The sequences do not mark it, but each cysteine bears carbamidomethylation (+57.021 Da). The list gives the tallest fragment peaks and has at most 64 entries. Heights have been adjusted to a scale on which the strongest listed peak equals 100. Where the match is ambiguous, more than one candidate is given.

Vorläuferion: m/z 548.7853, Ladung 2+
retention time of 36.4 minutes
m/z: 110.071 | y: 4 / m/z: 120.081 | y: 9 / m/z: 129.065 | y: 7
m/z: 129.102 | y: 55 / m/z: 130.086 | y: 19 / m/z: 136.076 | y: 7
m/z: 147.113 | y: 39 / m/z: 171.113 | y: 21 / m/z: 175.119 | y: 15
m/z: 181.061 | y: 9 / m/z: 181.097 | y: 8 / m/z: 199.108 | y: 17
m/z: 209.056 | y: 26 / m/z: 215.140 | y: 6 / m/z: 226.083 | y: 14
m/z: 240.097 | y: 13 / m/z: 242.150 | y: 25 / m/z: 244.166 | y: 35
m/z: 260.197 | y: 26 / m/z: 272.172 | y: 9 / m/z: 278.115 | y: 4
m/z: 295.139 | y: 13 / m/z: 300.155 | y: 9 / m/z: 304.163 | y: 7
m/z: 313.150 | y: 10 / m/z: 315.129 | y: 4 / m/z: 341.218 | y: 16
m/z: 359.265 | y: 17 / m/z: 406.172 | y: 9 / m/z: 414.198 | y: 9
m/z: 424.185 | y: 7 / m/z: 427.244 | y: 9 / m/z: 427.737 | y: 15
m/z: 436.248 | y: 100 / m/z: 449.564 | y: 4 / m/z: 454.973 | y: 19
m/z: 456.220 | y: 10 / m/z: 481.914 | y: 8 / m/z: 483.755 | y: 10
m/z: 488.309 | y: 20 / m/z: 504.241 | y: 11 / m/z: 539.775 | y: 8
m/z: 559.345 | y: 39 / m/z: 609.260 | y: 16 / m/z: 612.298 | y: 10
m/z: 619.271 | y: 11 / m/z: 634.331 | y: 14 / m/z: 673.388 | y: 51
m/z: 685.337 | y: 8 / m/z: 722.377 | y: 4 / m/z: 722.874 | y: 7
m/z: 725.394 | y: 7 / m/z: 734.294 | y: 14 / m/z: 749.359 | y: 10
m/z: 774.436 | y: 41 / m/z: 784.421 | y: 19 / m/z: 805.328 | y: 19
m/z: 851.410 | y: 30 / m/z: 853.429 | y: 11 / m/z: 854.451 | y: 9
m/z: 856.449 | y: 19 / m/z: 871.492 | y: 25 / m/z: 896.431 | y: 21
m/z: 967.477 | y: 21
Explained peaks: {"y8^2": 436.248, "y1-H2O": 129.102, "y6": 673.388, "y7": 774.436, "y5": 559.345, "y1": 147.113, "y2": 260.197, "b2-NH3": 209.056, "y8": 871.492, "internal PT-CO": 171.113, "y4": 488.309, "y1-NH3": 130.086, "y3": 359.265, "internal PT": 199.108, "b6": 609.260, "y8-NH3^2": 427.737, "b2": 226.083, "a3": 295.139, "internal NPT": 313.150, "internal PTNAEV": 612.298, "internal NAEV": 414.198, "b4-H2O": 406.172, "y8-H2O^2": 427.244, "internal AEV": 300.155, "precursor-H2O^2": 539.775, "internal PT-H2O": 181.097, "b4": 424.185, "internal NAE": 315.129}
Match: (pyro)-QNPTNAEVLK
ID confidence: near certain, 99%
Lower-ranked matches: none close
Molecular formula: C47H77N13O17
Precursor error: +0.0 ppm
Intensity explained: 58%
Bond coverage: 8 of 9

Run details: The origin of the sample is Homo sapiens. The method of fragmentation was HCD.